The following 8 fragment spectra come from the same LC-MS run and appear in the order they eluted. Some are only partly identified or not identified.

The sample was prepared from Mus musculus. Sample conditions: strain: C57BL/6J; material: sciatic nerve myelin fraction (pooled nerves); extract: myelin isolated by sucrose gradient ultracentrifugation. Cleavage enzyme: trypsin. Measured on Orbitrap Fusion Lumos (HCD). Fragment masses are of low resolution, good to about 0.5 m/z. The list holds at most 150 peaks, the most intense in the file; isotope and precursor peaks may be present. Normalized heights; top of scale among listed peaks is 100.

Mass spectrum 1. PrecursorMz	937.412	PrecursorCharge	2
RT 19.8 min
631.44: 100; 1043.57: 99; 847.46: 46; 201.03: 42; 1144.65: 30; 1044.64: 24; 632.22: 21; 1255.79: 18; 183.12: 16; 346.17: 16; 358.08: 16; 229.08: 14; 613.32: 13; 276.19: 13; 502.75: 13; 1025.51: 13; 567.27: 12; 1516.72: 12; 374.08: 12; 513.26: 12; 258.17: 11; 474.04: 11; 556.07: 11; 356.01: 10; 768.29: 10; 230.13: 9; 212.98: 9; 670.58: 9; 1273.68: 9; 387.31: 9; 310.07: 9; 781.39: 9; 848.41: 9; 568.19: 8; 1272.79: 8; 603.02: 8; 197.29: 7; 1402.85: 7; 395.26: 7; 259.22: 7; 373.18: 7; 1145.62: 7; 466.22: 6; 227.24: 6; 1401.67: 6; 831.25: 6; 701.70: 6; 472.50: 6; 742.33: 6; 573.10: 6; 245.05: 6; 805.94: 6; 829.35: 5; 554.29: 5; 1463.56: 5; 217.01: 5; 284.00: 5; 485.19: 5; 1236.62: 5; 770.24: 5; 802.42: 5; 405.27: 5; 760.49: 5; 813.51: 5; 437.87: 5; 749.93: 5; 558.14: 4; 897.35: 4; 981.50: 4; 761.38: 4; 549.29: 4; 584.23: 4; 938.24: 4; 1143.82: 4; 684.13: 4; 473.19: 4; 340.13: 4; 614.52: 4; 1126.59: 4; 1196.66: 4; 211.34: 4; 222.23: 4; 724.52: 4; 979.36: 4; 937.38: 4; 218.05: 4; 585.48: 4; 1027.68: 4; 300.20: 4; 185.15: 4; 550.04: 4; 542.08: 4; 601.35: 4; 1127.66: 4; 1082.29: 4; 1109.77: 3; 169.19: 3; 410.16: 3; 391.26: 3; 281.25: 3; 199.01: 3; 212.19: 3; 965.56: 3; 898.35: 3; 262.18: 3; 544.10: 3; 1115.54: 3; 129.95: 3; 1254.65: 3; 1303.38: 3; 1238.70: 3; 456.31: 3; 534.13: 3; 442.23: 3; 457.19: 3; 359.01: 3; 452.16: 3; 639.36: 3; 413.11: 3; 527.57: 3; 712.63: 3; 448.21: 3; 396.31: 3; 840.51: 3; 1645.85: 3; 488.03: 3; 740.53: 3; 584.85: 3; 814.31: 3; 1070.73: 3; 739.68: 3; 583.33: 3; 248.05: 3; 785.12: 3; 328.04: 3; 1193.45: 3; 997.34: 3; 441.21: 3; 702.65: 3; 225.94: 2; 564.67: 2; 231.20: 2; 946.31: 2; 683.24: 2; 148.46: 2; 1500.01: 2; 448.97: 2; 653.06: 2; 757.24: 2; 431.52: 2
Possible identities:
1. EVEN(+0.98)EQTPVSEPEEEK | 85%
2. EVENEQ(+0.98)TPVSEPEEEK | 10%
Positional isomers that this scan does not fully resolve.
What each peak is (best match): 201.03 is a2, 229.08 is b2, 258.17 is y2-H2O, 276.19 is y2, 340.13 is b3-H2O, 358.08 is b3, 359.01 is b3 isotope, 387.31 is y3-H2O, 405.27 is y3, 456.31 is b4-NH3, 473.19 is b4, 474.04 is y8++, 513.26 is y9-H2O++, 584.23 is b5-H2O, 613.32 is y5-H2O, 631.44 is y5, 760.49 is y6, 847.46 is y7, 848.41 is y7 isotope, 1025.51 is y9-H2O, 1043.57 is y9, 1044.64 is y9 isotope, 1126.59 is y10-H2O, 1144.65 is y10, 1145.62 is y10 isotope, 1254.65 is y11-H2O, 1401.67 is y12, 1516.72 is y13, 1645.85 is y14

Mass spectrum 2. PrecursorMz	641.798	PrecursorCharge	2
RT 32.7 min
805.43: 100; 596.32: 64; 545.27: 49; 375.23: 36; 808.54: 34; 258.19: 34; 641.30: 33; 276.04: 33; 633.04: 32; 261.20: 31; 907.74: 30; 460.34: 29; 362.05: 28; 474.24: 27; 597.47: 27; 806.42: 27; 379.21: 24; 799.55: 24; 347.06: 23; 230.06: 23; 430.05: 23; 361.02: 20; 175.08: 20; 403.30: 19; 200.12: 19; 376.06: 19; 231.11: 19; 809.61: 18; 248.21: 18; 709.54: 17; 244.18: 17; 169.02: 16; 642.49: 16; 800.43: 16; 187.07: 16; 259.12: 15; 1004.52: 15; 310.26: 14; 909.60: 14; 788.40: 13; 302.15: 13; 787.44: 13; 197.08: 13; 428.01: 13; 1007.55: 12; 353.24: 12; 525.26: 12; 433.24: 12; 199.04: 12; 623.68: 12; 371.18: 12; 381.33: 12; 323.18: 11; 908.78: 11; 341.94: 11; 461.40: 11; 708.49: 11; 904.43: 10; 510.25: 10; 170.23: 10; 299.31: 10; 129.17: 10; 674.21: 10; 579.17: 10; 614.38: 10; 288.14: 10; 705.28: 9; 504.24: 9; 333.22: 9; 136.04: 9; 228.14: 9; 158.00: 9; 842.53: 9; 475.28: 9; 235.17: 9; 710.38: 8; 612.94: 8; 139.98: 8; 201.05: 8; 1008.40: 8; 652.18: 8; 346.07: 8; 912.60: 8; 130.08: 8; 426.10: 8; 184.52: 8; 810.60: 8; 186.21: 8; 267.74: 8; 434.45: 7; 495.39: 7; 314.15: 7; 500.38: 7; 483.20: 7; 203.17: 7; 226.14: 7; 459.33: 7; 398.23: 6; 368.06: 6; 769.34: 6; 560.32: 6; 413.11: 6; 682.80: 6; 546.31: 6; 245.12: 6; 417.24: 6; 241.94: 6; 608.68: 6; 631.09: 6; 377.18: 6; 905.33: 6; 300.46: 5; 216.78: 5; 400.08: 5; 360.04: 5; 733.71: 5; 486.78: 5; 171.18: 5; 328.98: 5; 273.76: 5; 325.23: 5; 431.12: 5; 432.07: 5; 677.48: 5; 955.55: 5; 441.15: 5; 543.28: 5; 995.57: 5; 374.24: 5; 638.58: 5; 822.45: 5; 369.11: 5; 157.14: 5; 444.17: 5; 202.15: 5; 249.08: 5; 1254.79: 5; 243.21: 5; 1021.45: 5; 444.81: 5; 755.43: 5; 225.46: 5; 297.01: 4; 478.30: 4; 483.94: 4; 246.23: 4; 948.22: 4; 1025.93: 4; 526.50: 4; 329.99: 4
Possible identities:
1. QFCVPGFQN(+0.98)NK | 50%
2. QFCVPGFQ(+0.98)NNK | 45%
Positional isomers that this scan does not fully resolve.
What each peak is (best match): 129.17 is y1-H2O, 243.21 is y2-H2O, 244.18 is y2-NH3, 248.21 is a2, 258.19 is b2-H2O, 261.20 is y2, 276.04 is b2, 362.05 is b3-NH3, 379.21 is b3, 403.30 is y7++, 478.30 is b4, 504.24 is y4, 614.38 is b6-H2O, 633.04 is prec-H2O++, 708.49 is y6, 788.40 is y7-NH3, 805.43 is y7, 806.42 is y7 isotope, 904.43 is y8, 905.33 is y8 isotope, 1004.52 is b9-H2O, 1007.55 is y9, 1008.40 is y9 isotope

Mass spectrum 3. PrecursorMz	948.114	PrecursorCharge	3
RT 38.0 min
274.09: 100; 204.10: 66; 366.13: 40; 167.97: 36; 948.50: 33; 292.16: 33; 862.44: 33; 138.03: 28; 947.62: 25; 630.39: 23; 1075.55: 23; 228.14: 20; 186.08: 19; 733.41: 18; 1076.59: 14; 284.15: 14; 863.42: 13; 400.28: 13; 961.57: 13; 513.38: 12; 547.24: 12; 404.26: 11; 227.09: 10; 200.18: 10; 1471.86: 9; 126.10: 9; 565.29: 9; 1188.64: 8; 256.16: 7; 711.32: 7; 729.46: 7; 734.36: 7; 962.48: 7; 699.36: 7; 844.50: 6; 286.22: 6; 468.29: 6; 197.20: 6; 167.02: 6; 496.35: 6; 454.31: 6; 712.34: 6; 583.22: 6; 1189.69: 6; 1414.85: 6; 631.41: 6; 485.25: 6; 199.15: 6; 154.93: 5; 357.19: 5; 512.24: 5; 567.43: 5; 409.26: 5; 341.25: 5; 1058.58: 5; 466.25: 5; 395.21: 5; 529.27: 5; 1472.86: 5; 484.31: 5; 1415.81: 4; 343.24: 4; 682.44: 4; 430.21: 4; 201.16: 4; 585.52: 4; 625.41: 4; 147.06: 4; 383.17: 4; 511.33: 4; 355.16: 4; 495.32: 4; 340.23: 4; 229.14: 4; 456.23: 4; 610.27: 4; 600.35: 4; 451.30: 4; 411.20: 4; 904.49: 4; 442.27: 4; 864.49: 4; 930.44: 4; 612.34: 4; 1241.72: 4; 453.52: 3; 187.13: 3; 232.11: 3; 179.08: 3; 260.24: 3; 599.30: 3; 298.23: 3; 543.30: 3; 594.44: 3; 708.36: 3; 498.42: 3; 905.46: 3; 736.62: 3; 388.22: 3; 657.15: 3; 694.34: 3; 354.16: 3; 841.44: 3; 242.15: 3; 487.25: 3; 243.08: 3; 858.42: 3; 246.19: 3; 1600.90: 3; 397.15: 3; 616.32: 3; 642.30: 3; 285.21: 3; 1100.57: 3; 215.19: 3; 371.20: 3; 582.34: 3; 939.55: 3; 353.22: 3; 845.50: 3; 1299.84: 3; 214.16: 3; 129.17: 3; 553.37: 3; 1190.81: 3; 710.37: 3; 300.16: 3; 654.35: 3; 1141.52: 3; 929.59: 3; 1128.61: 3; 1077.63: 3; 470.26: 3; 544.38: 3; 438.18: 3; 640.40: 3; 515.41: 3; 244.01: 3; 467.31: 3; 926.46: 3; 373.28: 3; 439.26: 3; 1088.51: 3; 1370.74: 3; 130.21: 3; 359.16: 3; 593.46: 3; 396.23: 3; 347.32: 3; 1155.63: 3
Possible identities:
1. GDINIEGPSMNIEGPELNVECPEGSLK via the M+1 peak | 95%
What each peak is: 129.17 is y1-H2O, 260.24 is y2, 286.22 is b3, 347.32 is y3, 383.17 is b4-NH3, 400.28 is b4, 404.26 is y4, 495.32 is b5-H2O, 513.38 is b5, 612.34 is y6-H2O, 630.39 is y6, 631.41 is y6 isotope, 642.30 is b6, 699.36 is b7, 733.41 is y7, 734.36 is y7 isotope, 862.44 is y8, 863.42 is y8 isotope, 961.57 is y9, 962.48 is y9 isotope, 1075.55 is y10, 1076.59 is y10 isotope, 1128.61 is b11, 1188.64 is y11, 1189.69 is y11 isotope, 1241.72 is b12, 1370.74 is b13, 1471.86 is y14, 1472.86 is y14 isotope, 1600.90 is y15

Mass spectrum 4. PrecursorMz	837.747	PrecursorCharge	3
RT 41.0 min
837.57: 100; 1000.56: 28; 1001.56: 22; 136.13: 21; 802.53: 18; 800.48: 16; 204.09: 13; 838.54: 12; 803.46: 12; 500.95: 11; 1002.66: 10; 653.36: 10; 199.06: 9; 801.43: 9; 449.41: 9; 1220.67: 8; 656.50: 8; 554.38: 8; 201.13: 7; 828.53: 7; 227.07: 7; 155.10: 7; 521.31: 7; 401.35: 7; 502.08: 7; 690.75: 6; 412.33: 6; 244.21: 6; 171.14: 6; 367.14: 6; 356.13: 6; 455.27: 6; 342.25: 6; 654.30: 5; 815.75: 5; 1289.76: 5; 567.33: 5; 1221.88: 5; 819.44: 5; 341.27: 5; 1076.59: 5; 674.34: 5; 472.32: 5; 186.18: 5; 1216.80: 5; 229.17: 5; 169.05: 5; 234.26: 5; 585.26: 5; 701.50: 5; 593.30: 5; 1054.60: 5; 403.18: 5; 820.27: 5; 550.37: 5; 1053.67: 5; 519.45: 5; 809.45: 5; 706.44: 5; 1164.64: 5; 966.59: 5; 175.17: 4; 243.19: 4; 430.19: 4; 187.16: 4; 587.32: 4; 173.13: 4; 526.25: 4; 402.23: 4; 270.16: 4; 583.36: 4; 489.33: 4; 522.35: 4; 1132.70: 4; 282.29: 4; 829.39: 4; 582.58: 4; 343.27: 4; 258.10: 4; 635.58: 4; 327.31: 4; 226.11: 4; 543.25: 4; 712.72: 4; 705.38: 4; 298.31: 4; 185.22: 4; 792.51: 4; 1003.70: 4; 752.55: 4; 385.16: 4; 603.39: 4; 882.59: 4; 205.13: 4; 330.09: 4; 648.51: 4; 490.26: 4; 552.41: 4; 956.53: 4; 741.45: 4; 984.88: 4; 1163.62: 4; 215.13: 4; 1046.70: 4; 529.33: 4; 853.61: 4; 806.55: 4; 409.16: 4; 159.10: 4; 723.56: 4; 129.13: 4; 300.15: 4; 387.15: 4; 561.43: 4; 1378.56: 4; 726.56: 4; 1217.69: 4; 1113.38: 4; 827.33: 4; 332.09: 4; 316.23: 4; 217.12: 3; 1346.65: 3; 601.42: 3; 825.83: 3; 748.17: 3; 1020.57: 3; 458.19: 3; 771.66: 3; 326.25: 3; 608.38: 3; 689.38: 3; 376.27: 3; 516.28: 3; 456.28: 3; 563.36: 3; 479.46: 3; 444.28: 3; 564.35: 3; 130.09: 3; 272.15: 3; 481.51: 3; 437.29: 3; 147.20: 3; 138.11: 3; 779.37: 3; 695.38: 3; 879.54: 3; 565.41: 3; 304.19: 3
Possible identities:
1. VPAGSAAVFPCMASGYPTPAITWSK via the M+2 peak | 99%
What each peak is: 129.13 is y1-H2O, 136.13 is Y immonium, 147.20 is y1, 159.10 is W immonium, 217.12 is y2-NH3, 234.26 is y2, 412.33 is b5, 449.41 is b10++, 500.95 is y9++ or b11++, 521.31 is y4, 554.38 is b7, 653.36 is b8, 705.38 is y6, 800.48 is b9, 801.43 is b9 isotope, 802.53 is y7, 803.46 is y7 isotope, 879.54 is b10-H2O, 1000.56 is y9 or b11, 1163.62 is y10, 1220.67 is y11, 1346.65 is b15

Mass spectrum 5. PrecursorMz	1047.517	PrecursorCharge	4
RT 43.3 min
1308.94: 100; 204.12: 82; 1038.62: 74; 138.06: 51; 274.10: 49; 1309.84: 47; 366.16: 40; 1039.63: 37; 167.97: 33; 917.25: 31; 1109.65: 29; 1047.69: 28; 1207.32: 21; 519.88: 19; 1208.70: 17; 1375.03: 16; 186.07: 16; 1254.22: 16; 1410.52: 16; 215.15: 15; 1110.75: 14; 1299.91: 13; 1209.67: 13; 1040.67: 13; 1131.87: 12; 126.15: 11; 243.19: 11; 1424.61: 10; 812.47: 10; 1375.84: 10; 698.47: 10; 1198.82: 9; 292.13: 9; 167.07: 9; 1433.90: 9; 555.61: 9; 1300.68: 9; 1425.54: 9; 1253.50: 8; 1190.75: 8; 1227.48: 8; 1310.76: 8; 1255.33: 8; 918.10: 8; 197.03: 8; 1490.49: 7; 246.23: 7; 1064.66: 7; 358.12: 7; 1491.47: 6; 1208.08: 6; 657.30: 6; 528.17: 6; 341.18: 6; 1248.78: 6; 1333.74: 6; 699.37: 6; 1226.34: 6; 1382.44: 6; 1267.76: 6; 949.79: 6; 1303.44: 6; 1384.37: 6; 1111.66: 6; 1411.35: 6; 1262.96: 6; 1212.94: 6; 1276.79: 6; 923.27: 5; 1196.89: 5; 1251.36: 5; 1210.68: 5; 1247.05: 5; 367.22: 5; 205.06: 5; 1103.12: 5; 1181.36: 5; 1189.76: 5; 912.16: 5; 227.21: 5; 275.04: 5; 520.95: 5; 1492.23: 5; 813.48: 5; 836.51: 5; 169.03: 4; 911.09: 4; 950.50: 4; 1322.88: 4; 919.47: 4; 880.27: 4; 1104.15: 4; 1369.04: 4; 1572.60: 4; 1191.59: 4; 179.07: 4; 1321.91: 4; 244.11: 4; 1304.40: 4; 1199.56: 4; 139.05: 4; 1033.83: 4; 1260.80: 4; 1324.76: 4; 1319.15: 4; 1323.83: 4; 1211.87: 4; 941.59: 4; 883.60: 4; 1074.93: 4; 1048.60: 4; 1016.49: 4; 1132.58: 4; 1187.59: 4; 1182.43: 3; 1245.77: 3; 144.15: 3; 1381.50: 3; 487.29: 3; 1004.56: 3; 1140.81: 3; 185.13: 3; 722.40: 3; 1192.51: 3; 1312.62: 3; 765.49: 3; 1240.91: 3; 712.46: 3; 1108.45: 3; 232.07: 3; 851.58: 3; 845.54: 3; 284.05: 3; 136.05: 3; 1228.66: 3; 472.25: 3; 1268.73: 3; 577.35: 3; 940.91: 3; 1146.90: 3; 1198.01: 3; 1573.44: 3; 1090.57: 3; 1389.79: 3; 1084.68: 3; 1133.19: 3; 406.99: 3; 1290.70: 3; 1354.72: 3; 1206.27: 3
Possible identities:
1. LEDEGGYFCQLYTEDTHHQIATLTVLVAPENPVVEVR via the M+1 peak | 90%
What each peak is: 136.05 is Y immonium, 138.06 is y2++, 215.15 is a2, 243.19 is b2, 274.10 is y2, 358.12 is b3, 487.29 is b4, 519.88 is y9++, 555.61 is y10++, 698.47 is y6, 812.47 is y7, 813.48 is y7 isotope, 941.59 is y8, 1038.62 is y9, 1039.63 is y9 isotope, 1109.65 is y10, 1110.75 is y10 isotope, 1190.75 is b20++ or y11-H2O, 1208.70 is y11, 1209.67 is y11 isotope, 1321.91 is y12, 1424.61 is b25-H2O++ or b25-NH3++

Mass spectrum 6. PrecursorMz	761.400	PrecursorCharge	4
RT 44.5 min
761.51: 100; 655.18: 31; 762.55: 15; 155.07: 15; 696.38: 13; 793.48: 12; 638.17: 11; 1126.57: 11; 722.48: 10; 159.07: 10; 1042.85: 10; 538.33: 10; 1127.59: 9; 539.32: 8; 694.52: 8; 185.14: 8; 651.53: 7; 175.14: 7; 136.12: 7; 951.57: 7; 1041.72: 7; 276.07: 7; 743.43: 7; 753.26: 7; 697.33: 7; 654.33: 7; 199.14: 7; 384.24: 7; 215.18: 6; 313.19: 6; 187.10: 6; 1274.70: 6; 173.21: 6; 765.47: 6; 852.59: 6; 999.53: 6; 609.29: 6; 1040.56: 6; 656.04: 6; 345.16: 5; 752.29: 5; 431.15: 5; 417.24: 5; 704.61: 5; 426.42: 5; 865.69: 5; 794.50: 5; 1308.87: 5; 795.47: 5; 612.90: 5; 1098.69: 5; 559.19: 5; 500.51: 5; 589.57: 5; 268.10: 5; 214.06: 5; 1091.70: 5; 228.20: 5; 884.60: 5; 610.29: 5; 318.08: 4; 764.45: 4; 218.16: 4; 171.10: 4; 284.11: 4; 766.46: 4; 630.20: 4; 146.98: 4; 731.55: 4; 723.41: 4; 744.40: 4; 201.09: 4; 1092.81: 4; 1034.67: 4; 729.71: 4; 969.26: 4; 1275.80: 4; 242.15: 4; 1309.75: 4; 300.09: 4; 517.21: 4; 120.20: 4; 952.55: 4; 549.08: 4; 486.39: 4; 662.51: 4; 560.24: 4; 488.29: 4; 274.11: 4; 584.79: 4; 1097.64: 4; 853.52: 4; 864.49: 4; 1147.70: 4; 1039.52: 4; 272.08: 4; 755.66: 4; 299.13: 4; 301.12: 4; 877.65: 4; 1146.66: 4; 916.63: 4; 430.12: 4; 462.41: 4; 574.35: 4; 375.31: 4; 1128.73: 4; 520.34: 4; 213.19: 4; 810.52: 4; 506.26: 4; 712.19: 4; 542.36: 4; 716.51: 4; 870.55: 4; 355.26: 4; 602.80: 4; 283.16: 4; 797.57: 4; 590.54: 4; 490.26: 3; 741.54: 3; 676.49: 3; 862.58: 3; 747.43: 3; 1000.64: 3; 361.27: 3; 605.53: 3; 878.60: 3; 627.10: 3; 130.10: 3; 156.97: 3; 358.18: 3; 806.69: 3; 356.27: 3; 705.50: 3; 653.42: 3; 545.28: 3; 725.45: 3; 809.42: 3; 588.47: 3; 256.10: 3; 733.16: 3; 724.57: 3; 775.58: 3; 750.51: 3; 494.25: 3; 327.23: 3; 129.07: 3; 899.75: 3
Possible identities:
1. GGRFYITGFFQILAGLCVM(+15.99)SAAAIYTVR via the M+1 peak | 99%
What each peak is: 120.20 is F immonium, 136.12 is Y immonium, 175.14 is y1, 375.31 is y3, 520.34 is y4-H2O, 538.33 is y4, 638.17 is b11++, 722.48 is y6, 723.41 is y6 isotope, 793.48 is y7, 794.50 is y7 isotope, 864.49 is y8, 884.60 is y17++, 951.57 is y9, 952.55 is y9 isotope, 999.53 is b9, 1000.64 is b9 isotope, 1098.69 is y10, 1146.66 is b10, 1274.70 is b11, 1275.80 is b11 isotope

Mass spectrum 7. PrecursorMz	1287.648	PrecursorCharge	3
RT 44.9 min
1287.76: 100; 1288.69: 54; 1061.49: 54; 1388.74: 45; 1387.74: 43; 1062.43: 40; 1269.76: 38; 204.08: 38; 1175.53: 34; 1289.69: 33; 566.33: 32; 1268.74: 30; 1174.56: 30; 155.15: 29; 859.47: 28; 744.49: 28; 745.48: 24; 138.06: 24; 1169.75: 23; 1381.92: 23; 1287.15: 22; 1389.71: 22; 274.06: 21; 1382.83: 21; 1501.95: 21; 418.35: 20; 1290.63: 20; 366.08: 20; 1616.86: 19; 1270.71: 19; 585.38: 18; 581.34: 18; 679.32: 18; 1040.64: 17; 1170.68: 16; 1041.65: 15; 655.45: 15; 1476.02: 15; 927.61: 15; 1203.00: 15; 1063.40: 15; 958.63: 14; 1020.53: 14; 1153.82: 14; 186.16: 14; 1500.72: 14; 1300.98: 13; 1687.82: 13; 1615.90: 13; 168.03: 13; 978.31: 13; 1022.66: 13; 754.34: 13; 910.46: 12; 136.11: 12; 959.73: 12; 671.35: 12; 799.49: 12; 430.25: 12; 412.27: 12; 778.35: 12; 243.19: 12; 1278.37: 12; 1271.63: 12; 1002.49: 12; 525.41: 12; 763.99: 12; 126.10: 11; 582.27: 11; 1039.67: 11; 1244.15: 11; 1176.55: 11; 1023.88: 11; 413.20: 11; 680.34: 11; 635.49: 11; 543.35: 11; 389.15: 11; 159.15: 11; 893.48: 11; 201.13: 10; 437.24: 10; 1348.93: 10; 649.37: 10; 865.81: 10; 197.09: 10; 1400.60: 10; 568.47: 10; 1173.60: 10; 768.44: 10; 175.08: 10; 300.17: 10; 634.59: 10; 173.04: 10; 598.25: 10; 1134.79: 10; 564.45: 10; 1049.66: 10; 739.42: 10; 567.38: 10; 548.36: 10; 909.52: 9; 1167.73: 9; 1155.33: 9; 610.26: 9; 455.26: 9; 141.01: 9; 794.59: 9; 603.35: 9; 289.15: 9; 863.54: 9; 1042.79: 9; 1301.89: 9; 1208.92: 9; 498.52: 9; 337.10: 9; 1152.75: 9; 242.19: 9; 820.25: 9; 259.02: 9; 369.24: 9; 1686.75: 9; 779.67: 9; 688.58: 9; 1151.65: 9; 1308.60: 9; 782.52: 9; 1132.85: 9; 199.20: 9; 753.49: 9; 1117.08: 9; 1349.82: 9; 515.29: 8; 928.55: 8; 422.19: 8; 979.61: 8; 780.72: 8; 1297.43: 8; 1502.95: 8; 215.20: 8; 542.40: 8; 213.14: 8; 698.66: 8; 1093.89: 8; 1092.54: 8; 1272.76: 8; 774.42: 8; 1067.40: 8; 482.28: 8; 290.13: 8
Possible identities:
1. ITQSLQQQLEVISGYEELLADIVN(+0.98)LCVDYYENR via the M+1 peak | 55%
2. ITQSLQQQLEVISGYEELLADIVNLCVDYYENR via the M+2 peak | 35%
Either deamidation, or the instrument picked a heavier isotope.
What each peak is (best match): 136.11 is Y immonium, 215.20 is b2, 289.15 is y2, 418.35 is y3, 525.41 is b5-H2O, 543.35 is b5, 581.34 is y4, 744.49 is y5, 782.52 is b7-NH3, 799.49 is b7, 859.47 is y6, 909.52 is b16++ or b8-H2O, 927.61 is b8, 928.55 is b8 isotope, 958.63 is y7, 1040.64 is b9, 1061.49 is y8, 1062.43 is y8 isotope, 1152.75 is b10-NH3, 1169.75 is b10, 1170.68 is b10 isotope, 1174.56 is y9, 1268.74 is b11, 1289.69 is y10, 1290.63 is y10 isotope, 1381.92 is b12, 1382.83 is b12 isotope, 1388.74 is y11, 1389.71 is y11 isotope, 1400.60 is b25++, 1616.86 is y13, 1687.82 is y14

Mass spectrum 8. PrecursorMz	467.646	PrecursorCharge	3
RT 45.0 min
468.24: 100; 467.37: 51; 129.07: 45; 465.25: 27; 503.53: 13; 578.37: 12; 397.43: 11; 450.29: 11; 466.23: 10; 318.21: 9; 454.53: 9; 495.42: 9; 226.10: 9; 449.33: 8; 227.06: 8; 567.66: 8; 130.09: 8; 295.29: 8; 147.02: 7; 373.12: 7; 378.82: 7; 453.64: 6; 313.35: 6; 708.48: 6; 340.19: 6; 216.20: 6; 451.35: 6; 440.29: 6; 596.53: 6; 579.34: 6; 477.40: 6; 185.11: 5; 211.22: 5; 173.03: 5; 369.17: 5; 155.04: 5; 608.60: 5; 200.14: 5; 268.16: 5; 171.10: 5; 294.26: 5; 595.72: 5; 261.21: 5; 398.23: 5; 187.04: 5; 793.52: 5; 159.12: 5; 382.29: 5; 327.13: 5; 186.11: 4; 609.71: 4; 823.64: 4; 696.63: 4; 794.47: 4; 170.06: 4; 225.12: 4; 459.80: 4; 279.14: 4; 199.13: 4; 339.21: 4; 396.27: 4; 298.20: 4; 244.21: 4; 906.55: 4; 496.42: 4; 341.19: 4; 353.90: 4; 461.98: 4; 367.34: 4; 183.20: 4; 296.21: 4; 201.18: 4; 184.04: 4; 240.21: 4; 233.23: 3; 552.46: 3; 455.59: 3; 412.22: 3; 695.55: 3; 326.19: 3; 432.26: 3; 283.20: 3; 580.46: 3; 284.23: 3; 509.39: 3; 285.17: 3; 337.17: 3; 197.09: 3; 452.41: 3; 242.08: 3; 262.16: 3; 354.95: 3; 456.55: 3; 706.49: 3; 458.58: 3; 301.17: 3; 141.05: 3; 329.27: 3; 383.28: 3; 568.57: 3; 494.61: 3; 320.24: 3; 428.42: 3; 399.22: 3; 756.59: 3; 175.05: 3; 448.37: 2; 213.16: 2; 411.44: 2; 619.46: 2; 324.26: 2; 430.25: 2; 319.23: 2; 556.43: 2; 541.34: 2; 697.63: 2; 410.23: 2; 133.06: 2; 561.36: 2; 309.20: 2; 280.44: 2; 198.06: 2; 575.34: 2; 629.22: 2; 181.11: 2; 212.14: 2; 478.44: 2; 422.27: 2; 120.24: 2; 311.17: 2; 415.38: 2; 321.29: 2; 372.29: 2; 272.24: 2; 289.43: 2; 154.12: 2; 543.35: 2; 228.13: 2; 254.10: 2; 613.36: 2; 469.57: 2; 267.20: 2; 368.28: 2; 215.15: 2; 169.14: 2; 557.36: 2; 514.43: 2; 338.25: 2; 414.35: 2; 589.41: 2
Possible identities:
1. (+210.20)-GKVLSKIFGNK | 85%
What each peak is: 129.07 is y1-H2O, 261.21 is y2, 268.16 is b1, 318.21 is y3, 353.90 is y6++, 396.27 is b2, 397.43 is y7++, 461.98 is prec-H2O+++, 465.25 is y4, 466.23 is y4 isotope, 477.40 is b3-H2O, 495.42 is b3, 496.42 is b3 isotope, 503.53 is y9++, 567.66 is y10++, 578.37 is y5, 579.34 is y5 isotope, 695.55 is b5, 706.49 is y6, 793.52 is y7, 823.64 is b6, 906.55 is y8